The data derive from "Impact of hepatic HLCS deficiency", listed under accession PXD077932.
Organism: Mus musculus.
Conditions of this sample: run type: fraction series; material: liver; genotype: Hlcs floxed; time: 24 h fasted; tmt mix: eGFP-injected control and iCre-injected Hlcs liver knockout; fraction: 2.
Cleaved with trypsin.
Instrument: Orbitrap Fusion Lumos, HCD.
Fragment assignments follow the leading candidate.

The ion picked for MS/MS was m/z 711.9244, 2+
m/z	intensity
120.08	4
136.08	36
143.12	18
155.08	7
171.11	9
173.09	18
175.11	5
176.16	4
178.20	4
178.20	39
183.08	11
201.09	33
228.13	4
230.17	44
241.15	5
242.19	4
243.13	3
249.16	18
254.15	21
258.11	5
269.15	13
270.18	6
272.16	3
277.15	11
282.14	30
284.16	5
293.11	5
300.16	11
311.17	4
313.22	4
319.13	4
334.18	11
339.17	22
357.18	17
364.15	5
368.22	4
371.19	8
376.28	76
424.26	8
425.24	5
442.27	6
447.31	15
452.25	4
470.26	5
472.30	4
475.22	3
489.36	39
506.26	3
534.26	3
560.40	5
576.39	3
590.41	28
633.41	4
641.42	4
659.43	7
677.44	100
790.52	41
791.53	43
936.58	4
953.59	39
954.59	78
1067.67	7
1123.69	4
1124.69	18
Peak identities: 376.28 [y1 +K(+229.16)], 489.36 [y2 +L], 590.41 [y3 +T], 677.44 [y4 +S], 790.52 [y5 +I], 953.59 [y6 +Y], 1123.69 [y8 +GI], 201.09 [b2 +EA], 300.16 [b3 +V], 357.18 [b4 +G], 470.26 [b5 +I], 659.43 [y4-H2O], 183.08 [b2-H2O], 282.14 [b3-H2O], 339.17 [b4-H2O], 452.25 [b5-H2O], 173.09 [a2], 272.16 [a3], 442.27 [a5], 143.12 [internal AV-CO], 171.11 [internal AV], 228.13 [internal AVG], 249.16 [internal IY-CO], 270.18 [internal VGI], 277.15 [internal IY], 334.18 [internal GIY], 136.08 [imm Y], 230.17 [whole tag]
Rank 1: EAVGIYISTLK(+229.16) - 0.99
Elemental formula: C63[13C]4H112N13[15N]O19; Calculated monoisotopic mass: 1421.8333 Da; Intensity explained: 64%; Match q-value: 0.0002; Protein match: Activator of 90 kDa heat shock protein ATPase homolog 1 (Ahsa1, Q8BK64); Residues: 146-156; Order not shown by the fragments: E1-A2